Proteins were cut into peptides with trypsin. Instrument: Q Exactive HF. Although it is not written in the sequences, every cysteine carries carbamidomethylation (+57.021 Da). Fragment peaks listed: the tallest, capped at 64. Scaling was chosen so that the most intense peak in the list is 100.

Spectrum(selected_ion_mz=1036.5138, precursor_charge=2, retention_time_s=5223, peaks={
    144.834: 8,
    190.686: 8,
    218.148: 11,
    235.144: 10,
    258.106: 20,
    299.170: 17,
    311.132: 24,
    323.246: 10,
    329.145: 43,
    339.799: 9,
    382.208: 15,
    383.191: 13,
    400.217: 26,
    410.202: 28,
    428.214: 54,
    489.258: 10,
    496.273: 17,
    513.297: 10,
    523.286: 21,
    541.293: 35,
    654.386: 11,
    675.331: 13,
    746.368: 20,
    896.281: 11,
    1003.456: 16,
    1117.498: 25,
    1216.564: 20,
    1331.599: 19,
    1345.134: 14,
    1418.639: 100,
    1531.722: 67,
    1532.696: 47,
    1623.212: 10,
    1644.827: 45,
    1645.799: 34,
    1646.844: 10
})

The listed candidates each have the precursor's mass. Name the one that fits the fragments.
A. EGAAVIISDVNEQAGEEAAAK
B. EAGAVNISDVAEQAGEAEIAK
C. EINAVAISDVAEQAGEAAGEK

Pick A, EGAAVIISDVNEQAGEEAAAK.

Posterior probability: 0.99
What each peak is:
m/z 218.148: y2
m/z 258.106: b3
m/z 299.170: GAAV internal
m/z 311.132: b4-H2O
m/z 329.145: b4
m/z 400.217: a5
m/z 410.202: b5-H2O
m/z 428.214: b5
m/z 489.258: y5
m/z 523.286: b6-H2O
m/z 541.293: b6
m/z 654.386: b7
m/z 675.331: y7
m/z 746.368: y8
m/z 1003.456: y10
m/z 1117.498: y11
m/z 1216.564: y12
m/z 1331.599: y13
m/z 1418.639: y14
m/z 1531.722: y15
m/z 1644.827: y16